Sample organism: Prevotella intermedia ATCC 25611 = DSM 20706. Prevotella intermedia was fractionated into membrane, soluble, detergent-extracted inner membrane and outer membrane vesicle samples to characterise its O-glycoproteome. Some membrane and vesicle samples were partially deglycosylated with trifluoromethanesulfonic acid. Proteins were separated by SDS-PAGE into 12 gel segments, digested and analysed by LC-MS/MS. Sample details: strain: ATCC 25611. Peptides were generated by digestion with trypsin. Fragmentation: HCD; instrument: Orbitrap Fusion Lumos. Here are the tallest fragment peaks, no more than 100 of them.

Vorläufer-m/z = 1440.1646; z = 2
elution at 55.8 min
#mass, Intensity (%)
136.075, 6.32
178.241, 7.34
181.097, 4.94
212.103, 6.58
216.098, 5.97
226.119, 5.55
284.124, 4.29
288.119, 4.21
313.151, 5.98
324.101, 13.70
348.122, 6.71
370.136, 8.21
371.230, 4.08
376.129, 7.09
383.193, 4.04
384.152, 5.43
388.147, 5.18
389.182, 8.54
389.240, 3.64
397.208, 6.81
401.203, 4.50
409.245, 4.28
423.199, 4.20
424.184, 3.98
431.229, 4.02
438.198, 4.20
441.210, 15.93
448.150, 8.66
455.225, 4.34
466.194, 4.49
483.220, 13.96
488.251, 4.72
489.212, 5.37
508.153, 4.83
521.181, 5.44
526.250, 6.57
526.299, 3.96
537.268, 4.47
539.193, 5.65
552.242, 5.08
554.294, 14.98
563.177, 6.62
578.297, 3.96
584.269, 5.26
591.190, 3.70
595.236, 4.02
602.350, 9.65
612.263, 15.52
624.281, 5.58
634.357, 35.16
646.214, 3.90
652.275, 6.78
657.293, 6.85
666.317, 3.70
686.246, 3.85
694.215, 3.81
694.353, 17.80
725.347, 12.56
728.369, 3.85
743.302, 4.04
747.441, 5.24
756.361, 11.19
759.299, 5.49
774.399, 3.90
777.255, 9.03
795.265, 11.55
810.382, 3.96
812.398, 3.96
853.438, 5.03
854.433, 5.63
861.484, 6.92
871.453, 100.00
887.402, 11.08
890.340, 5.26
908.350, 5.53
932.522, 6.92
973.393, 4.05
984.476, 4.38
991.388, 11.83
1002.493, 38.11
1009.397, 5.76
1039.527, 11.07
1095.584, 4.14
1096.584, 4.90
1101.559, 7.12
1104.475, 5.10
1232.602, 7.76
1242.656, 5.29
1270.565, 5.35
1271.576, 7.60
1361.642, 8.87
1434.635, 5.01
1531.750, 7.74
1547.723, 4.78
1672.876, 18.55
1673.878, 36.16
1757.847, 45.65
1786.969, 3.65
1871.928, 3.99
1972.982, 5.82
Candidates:
#1 TMDC[+57.0215]TGEITLPEGIEMVMPGDNVEIK [secure, 99%]
Formula: C120H199N29O44S4; Theoretical neutral mass: 2878.3109 Da; Explained intensity: 45%; Bond coverage: 15 of 25; Protein's organism: Prevotella intermedia; Stretches of unproven order: T1-D3, T5-E7, P11-E12, G13-I14, G20-D21, N22-V23, E24-K26
Labelled peaks:
int. PEG: 284.12
int. TGE: 288.12
b3: 348.12
y3-H2O: 371.23
int. PGDN: 384.15
y3: 389.24
int. LPEG: 397.21
int. TGEI: 401.20
int. C[+57.0215]TGE: 448.15
int. PGDNV: 483.22
b4: 508.15
int. PEGIE: 526.25
b5-H2O: 591.19
y5: 602.35
int. PGDNVE: 612.26
int. PEGIEM: 657.29
y7: 774.40
b7-H2O: 777.26
b7: 795.27
y8-H2O: 853.44
y8-NH3: 854.43
y8: 871.45
b8-H2O: 890.34
b8: 908.35
y9-H2O: 984.48
b9-H2O: 991.39
y9: 1002.49
b9: 1009.40
y10: 1101.56
b10-H2O: 1104.48
y11: 1232.60
y12: 1361.64
y14: 1531.75
y16: 1757.85